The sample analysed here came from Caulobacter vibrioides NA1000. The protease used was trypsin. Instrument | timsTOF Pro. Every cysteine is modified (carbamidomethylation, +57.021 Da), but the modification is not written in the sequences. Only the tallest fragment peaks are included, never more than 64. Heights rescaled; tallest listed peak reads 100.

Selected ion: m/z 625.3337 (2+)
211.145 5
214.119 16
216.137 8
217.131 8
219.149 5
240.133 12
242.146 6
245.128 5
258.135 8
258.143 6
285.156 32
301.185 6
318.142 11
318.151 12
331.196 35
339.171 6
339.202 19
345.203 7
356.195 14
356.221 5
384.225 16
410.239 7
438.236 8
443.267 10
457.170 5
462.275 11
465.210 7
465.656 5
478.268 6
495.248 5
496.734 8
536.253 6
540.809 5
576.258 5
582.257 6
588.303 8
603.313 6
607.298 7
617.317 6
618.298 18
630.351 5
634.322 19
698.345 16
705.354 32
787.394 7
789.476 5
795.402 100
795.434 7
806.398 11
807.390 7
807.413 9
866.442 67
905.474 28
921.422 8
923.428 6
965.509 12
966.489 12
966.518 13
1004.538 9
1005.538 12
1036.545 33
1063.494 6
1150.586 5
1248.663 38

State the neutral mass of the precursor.
Neutral mass: 1248.653 Da; formula: (m/z − 1.00728) × 2.

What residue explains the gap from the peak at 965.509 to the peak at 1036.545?
That is a gap of 71.036, so it matches alanine (A) (residue mass 71.037).

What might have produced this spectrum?
VNAVAPGYFPSK
ID confidence: 99%

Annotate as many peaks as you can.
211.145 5 none
214.119 16 b2
216.137 8 y2-H2O
217.131 8 none
219.149 5 none
240.133 12 none
242.146 6 none
245.128 5 int(FP)
258.135 8 none
258.143 6 none
285.156 32 b3
301.185 6 none
318.142 11 int(PGY)
318.151 12 none
331.196 35 y3
339.171 6 none
339.202 19 int(AVAP)
345.203 7 none
356.195 14 int(NAVA)
356.221 5 none
384.225 16 b4
410.239 7 none
438.236 8 b5-NH3
443.267 10 none
457.170 5 none
462.275 11 none
465.210 7 int(PGYF)
465.656 5 none
478.268 6 y4
495.248 5 none
496.734 8 none
536.253 6 none
540.809 5 none
576.258 5 none
582.257 6 none
588.303 8 none
603.313 6 none
607.298 7 none
617.317 6 none
618.298 18 none
630.351 5 none
634.322 19 none
698.345 16 y6
705.354 32 none
787.394 7 none
789.476 5 none
795.402 100 y7
795.434 7 none
806.398 11 none
807.390 7 none
807.413 9 none
866.442 67 y8
905.474 28 none
921.422 8 none
923.428 6 none
965.509 12 y9
966.489 12 none
966.518 13 y9 isotope
1004.538 9 none
1005.538 12 none
1036.545 33 y10
1063.494 6 none
1150.586 5 y11
1248.663 38 none
Apparently also in the isolation window: SVAAGM[Oxidation]NPMDLK, charge 2, m/z 625.30; its peaks: 258.143 (b3); 603.313 (y5); 921.422 (y8); 1063.494 (y10)